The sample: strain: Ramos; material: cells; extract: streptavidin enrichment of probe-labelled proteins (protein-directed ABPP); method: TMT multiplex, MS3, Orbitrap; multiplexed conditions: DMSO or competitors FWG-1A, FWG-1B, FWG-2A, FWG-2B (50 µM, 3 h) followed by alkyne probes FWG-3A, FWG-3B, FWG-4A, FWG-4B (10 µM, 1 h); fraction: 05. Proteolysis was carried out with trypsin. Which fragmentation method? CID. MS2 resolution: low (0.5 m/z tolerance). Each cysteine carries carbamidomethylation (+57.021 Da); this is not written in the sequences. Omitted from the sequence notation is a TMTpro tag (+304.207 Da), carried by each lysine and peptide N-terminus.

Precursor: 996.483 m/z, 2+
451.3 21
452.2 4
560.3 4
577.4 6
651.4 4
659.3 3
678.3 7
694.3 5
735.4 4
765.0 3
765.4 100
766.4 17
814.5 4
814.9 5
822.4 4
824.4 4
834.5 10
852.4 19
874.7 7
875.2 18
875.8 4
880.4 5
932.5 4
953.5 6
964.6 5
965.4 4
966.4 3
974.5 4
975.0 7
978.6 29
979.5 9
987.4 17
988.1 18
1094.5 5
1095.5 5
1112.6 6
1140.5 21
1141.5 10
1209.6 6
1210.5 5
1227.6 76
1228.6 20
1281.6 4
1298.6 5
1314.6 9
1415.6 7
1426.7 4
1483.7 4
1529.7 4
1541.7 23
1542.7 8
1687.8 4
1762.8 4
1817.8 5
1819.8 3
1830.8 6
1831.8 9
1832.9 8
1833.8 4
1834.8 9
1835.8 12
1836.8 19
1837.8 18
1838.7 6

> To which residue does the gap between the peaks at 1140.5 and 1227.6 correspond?
Delta = 87.1; match: serine (S) (residue mass 87.0).

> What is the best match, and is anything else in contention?
GTNTSSPYDAGADYLR (prob. 99%)

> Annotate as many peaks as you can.
- y3, 451.3
- y3 13C, 452.2
- b3-NH3, 560.3
- b3, 577.4
- b4, 678.3
- y6, 694.3
- y7 or b5, 765.4
- a6, 824.4
- b6-H2O, 834.5
- b6, 852.4
- y8, 880.4
- b7-NH3, 932.5
- p-H2O²⁺, 987.4
- b8-H2O, 1094.5
- b8, 1112.6
- y10, 1140.5
- y10 13C, 1141.5
- y11, 1227.6
- y11 13C, 1228.6
- b10-NH3, 1281.6
- b10, 1298.6
- y12, 1314.6
- y13, 1415.6
- b12, 1426.7
- y14, 1529.7
- b13, 1541.7
- b13 13C, 1542.7
- b14-NH3, 1687.8
- b15, 1817.8